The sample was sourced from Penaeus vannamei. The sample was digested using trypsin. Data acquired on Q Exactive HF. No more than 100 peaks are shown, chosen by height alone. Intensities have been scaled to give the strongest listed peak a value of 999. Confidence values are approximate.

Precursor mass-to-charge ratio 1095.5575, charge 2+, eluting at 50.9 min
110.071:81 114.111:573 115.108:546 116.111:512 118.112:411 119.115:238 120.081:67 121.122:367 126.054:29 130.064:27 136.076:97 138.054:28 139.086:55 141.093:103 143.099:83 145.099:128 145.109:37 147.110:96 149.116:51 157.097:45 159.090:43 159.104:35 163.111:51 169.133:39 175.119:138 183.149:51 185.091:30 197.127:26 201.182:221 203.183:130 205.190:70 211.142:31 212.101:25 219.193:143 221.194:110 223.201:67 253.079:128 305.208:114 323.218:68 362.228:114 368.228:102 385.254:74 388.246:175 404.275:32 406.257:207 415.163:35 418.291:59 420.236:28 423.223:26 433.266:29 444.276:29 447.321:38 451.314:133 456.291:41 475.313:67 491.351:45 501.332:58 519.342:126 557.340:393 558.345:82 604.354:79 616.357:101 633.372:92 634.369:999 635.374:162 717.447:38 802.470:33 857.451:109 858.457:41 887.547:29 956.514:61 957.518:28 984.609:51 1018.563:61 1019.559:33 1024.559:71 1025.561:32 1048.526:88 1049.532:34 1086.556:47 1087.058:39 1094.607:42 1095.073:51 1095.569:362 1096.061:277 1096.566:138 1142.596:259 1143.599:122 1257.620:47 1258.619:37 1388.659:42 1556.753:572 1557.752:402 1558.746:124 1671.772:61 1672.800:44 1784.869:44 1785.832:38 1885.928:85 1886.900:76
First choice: [iTRAQ8plex]-TLDPAMDWVGGADTAPLR
Certainty: 99%
Also possible: n/a
Mods: an iTRAQ 8-plex tag on the N-terminus
Precursor mass error: -4.1 ppm
Explained intensity: 63%
Backbone bonds with an ion: 12 of 17
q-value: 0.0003
Protein's organism: Penaeus vannamei
Order taken from the database: P4-A5, G10-D13, P16-L17
Fragment assignments: reporter ion at 114.111, reporter ion at 115.108, reporter ion at 116.111, reporter ion at 118.112, reporter ion at 119.115, reporter ion at 121.122, int. VG at 157.097, imm W at 159.090, y1 at 175.119, int. PL-CO at 183.149, int. PL at 211.142, y3-NH3 at 368.228, y3 at 385.254, b1 at 406.257, int. DPAM at 415.163, y4 at 456.291, a2 at 491.351, b2-H2O at 501.332, b2 at 519.342, y5 at 557.340, y5 iso1 at 558.345, b3-H2O at 616.357, b3 at 634.369, b3 iso1 at 635.374, b5 at 802.470, y9 at 857.451, y9 iso1 at 858.457, y10 at 956.514, y10 iso1 at 957.518, b7 at 1048.526, b7 iso1 at 1049.532, prec-H2O++ at 1086.556, prec-H2O++ iso1 at 1087.058, y11 at 1142.596, y11 iso1 at 1143.599, y12 at 1257.620, y12 iso1 at 1258.619, y13 at 1388.659, y15 at 1556.753, y15 iso1 at 1557.752, y15 iso2 at 1558.746, y16 at 1671.772, y17 at 1784.869